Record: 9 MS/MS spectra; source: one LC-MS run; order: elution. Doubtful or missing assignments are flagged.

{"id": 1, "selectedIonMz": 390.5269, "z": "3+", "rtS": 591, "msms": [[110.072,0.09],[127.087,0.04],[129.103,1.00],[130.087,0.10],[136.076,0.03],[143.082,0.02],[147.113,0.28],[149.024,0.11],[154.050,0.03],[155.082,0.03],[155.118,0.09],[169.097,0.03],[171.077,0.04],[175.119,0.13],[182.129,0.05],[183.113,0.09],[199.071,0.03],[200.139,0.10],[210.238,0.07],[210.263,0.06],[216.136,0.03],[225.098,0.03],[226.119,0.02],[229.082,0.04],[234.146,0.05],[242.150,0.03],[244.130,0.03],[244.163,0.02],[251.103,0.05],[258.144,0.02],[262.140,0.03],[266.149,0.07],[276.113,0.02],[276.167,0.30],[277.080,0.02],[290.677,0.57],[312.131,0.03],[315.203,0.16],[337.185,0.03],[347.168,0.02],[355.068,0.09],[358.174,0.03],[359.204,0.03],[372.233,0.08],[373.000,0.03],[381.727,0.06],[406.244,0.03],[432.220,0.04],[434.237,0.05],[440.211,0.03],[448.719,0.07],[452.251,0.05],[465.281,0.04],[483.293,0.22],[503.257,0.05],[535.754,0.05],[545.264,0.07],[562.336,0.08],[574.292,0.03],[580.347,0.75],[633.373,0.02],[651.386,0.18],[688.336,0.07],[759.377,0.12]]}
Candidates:
#1 VSSHANAAQER, probability 90%
PTMs: none | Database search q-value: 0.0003 | Protein match: Caveolae-associated protein 3 (CAVIN3, Q969G5) | Organism: Homo sapiens
Ions assigned: 175.119 y1, 759.377 y7, 110.072 imm H, 448.719 y8²⁺, 688.336 y6, 535.754 y10²⁺, 503.257 y4, 432.220 y3, 169.097 b2-H2O, 574.292 y5, 440.211 y8-NH3²⁺

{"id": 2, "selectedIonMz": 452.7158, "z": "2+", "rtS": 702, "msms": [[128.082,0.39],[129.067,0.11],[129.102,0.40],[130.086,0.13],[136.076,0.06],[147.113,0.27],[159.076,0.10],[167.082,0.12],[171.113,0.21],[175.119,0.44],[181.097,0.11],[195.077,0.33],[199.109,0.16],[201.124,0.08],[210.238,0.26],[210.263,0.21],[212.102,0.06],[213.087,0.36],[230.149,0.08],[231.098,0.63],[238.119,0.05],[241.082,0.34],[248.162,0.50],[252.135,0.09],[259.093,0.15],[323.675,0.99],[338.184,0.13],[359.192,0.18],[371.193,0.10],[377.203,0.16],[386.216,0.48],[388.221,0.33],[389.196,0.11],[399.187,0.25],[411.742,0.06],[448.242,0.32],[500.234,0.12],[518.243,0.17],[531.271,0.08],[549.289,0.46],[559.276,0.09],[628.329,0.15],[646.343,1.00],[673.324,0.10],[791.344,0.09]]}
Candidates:
#1 EEPTAETK, probability 99%
PTMs: none | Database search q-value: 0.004 | Protein match: tRNA (adenine(58)-N(1))-methyltransferase non-catalytic subunit TRM6 (TRMT6, Q9UJA5) | Organism: Homo sapiens
Ions assigned: 646.343 y6, 323.675 y6²⁺, 231.098 a2, 248.162 y2, 549.289 y5, 129.102 y1-H2O, 241.082 b2-H2O, 448.242 y4, 147.113 y1, 399.187 internal-EPTA, 171.113 internal-PT-CO, 359.192 y3-H2O, 377.203 y3, 199.109 internal-PT, 628.329 y6-H2O, 259.093 b2, 130.086 y1-NH3, 500.234 internal-PTAET, 181.097 internal-PT-H2O, 230.149 y2-H2O

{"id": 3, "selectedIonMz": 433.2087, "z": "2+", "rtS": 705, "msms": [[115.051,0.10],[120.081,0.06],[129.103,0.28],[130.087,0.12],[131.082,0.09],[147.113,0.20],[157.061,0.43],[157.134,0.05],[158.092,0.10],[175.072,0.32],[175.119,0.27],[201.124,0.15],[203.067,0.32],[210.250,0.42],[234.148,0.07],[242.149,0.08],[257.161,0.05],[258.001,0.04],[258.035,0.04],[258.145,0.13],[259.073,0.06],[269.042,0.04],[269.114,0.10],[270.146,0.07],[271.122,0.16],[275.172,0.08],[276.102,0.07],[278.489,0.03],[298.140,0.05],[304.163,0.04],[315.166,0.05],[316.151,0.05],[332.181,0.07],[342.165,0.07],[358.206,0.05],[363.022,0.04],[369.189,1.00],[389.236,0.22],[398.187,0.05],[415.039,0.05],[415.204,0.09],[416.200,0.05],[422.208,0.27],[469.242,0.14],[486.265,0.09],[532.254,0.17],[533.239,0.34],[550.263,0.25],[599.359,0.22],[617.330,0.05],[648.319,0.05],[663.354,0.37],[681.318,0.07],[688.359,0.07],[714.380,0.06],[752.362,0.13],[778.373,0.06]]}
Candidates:
#1 SDLQM(ox)QK, probability 99%
PTMs: oxidation on M5 | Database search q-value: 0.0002 | Protein match: Probable rRNA-processing protein EBP2 (EBNA1BP2, Q99848) | Organism: Homo sapiens
Ions assigned: 663.354 y5, 533.239 y4-NH3, 175.072 a2, 203.067 b2, 129.103 y1-H2O, 422.208 y3, 550.263 y4, 147.113 y1, 532.254 y4-H2O, 258.145 y2-NH3, 130.087 y1-NH3, 486.265 y4-CH4SO, 275.172 y2, 332.181 y5²⁺, 778.373 y6, 714.380 y6-CH4SO, 316.151 b3, 257.161 y2-H2O, 298.140 b3-H2O

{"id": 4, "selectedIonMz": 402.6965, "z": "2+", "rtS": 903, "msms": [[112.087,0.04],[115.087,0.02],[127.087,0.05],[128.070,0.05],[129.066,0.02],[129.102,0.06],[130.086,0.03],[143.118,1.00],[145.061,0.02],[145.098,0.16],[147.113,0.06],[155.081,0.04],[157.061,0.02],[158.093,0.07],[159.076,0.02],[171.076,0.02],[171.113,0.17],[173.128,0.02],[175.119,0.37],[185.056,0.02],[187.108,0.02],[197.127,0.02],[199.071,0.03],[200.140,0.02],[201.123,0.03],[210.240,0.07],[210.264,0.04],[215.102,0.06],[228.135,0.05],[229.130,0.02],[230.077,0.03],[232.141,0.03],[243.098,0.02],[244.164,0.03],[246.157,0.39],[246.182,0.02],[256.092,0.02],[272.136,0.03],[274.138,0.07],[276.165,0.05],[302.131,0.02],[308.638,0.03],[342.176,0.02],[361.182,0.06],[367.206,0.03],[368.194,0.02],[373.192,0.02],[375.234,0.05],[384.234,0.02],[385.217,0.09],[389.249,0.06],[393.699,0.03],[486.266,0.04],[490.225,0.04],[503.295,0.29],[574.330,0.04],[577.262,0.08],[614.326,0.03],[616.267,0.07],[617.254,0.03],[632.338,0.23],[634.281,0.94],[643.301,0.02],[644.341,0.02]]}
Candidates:
#1 GIGSEDAR, probability 99%
PTMs: none | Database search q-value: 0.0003 | Protein match: Craniofacial development protein 1 (CFDP1, Q9UEE9) | Organism: Homo sapiens
Ions assigned: 143.118 a2, 634.281 y6, 246.157 y2, 175.119 y1, 171.113 b2, 577.262 y5, 616.267 y6-H2O, 158.093 y1-NH3, 361.182 y3, 228.135 b3, 490.225 y4, 112.087 imm R-NH3, 617.254 y6-NH3, 308.638 y6-H2O²⁺, 229.130 y2-NH3, 145.061 internal-GS, 200.140 a3

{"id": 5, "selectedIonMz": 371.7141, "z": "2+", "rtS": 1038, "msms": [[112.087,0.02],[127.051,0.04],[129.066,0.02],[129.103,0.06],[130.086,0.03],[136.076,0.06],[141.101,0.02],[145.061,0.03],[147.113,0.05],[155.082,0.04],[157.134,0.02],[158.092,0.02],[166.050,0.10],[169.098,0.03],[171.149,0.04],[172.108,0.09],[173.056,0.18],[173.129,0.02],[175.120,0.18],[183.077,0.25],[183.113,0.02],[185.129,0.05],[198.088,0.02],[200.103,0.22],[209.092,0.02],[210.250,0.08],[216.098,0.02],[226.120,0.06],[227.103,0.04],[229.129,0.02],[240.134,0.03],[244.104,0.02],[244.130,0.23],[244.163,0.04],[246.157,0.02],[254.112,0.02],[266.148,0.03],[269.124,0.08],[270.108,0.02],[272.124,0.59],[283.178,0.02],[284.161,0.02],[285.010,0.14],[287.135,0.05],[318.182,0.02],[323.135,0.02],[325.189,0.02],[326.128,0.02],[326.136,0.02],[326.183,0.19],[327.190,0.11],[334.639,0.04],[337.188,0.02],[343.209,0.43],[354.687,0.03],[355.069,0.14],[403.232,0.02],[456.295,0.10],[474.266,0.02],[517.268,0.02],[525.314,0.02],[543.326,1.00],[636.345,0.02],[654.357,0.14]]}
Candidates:
#1 AQSIPAR, probability 98%
PTMs: none | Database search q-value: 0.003 | Protein match: Craniofacial development protein 1 (CFDP1, Q9UEE9) | Organism: Homo sapiens
Ions assigned: 543.326 y5, 343.209 y3, 183.077 b2-NH3, 200.103 b2, 326.183 y3-NH3, 175.120 y1, 654.357 y6-NH3, 327.190 y6-H2O²⁺, 456.295 y4, 172.108 a2, 269.124 b3-H2O, 287.135 b3, 169.098 internal-PA, 525.314 y5-H2O, 229.129 y2-NH3, 246.157 y2, 112.087 imm R-NH3, 158.092 y1-NH3, 270.108 b3-NH3, 198.088 internal-QS-H2O, 216.098 internal-QS, 141.101 internal-PA-CO

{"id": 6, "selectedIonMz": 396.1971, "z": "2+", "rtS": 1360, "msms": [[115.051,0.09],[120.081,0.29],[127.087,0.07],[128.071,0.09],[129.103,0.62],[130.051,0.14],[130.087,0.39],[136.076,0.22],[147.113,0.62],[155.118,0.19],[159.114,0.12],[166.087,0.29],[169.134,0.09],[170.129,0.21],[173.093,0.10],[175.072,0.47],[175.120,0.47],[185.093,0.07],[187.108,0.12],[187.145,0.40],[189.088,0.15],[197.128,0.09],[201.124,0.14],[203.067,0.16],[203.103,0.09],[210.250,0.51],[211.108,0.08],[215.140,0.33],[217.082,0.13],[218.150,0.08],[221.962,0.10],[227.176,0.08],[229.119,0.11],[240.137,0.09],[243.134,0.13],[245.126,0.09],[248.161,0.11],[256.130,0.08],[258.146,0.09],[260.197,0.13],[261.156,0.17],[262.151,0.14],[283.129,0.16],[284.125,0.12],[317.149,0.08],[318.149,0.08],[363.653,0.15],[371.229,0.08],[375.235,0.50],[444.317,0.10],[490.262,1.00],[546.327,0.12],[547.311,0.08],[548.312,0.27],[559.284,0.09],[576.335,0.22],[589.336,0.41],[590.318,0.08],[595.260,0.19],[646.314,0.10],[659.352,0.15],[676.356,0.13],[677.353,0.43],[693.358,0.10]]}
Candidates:
#1 DSVDLSR, probability 90%
PTMs: none | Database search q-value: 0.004 | Protein match: Activating signal cointegrator 1 complex subunit 2 (ASCC2, Q9H1I8) | Organism: Homo sapiens
Ions assigned: 490.262 y4, 375.235 y3, 175.120 y1, 175.072 a2, 589.336 y5, 203.067 b2, 262.151 y2, 676.356 y6, 284.125 b3-H2O, 245.126 y2-NH3

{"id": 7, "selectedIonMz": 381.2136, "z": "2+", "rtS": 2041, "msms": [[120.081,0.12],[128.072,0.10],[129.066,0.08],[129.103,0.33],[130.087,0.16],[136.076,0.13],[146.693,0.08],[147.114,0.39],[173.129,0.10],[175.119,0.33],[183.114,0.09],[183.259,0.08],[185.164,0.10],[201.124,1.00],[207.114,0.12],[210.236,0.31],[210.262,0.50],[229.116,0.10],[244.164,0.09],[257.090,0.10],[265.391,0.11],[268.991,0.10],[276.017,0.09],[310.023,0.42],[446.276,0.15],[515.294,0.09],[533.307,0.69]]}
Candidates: unidentified

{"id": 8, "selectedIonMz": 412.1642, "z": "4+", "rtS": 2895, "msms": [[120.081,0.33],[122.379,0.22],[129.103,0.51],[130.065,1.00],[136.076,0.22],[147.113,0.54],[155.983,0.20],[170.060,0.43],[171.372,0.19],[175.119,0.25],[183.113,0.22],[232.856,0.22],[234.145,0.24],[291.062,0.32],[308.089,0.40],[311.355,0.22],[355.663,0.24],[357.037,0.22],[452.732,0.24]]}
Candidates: not identified

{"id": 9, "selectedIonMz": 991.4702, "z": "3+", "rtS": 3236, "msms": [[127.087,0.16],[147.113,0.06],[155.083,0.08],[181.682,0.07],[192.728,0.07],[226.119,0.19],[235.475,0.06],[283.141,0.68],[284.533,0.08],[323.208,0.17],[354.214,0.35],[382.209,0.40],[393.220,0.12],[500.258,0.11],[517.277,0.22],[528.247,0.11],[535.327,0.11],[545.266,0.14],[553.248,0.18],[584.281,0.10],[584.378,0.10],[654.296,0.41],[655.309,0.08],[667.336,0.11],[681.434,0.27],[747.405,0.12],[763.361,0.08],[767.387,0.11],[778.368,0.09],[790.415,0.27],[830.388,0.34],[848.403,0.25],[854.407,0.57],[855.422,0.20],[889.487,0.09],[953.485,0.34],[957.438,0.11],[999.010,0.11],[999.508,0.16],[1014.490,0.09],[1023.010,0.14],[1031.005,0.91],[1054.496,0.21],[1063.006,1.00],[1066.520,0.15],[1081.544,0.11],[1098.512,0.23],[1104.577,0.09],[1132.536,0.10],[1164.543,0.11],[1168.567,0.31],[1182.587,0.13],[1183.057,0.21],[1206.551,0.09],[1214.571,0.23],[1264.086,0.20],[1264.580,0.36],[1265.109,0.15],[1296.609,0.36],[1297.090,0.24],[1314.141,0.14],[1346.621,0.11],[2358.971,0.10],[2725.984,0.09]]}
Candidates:
#1 GPQVYTMAPPKEEM(ox)TQSQVSITC(cam)M(ox)VK, probability 99%
PTMs: oxidation on M14, carbamidomethylation on C23 and oxidation on M24 | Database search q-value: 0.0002
Ions assigned: 1063.006 y18²⁺, 1031.005 y18-CH4SO²⁺, 283.141 b3, 854.407 y7, 654.296 y5, 382.209 b4, 1296.609 y11, 354.214 a4, 830.388 b8-H2O, 953.485 y8, 1168.567 y10, 790.415 y7-CH4SO, 848.403 b8, 1098.512 y19²⁺, 1214.571 y21²⁺, 517.277 a5, 1054.496 y18-NH3²⁺, 226.119 internal-PQ, 553.248 y4, 323.208 internal-PPK, 127.087 a2, 1066.520 y19-CH4SO²⁺, 545.266 b5, 393.220 y3, 528.247 b5-NH3, 1081.544 y9, 767.387 y6, 957.438 y16-NH3²⁺, 1104.577 y10-CH4SO, 1014.490 y17²⁺, 889.487 y8-CH4SO, 155.083 b2, 147.113 y1

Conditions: The sample was prepared from Homo sapiens. The digestion used trypsin. MS2 spectra: HCD, acquired on LTQ Orbitrap.